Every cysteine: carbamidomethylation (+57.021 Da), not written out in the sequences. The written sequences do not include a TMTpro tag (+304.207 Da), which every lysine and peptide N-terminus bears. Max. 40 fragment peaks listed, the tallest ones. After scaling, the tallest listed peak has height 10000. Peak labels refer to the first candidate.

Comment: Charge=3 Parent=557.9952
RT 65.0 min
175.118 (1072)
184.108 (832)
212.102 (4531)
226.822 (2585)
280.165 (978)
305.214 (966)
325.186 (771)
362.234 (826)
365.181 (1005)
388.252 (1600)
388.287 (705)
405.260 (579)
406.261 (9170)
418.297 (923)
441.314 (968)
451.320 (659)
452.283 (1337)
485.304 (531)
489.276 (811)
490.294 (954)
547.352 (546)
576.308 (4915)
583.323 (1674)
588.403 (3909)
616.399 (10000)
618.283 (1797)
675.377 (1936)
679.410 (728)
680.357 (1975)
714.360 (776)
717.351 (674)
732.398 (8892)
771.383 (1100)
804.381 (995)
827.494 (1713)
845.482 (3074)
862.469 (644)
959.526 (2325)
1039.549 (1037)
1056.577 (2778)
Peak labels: y1 +R 175.118, y4 +NTV 489.276, y5 +S 576.308, y6 +V 675.377, y7 +G 732.398, y8 +L 845.482, y9 +N 959.526, y10 +P 1056.577, b1 +T 406.261, b3 +PI 616.399, b5 +PN 827.494, y10-NH3 1039.549, b2-H2O 485.304, a3 588.403, int PN-CO 184.108, int PN 212.102, int IPN 325.186, whole tag 305.214
Proposed sequence: TPIPNLGVSNTVR (near certain, 99%)
Theoretical neutral mass: 1670.9640 Da; Error: -0.1 ppm; Matched intensity: 71%; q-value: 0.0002; Protein: Putative short-chain dehydrogenase/reductase (Bd0506, Q6MQG2); Location: 164-176; Taxon: Bdellovibrio bacteriovorus; Precursor neutral mass: 1670.964 Da; Order not fixed by the main ion series: P2-I3, N10-V12

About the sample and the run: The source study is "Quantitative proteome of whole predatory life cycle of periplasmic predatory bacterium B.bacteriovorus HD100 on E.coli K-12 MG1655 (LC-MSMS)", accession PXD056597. Sample: Bdellovibrio bacteriovorus HD100. Experimental condition: strain: HD100 and K-12 MG1655; material: cell pellet; genotype: wild type; medium: Ca/HEPES buffer. Digestion: trypsin. MS instrument: Orbitrap Fusion Lumos.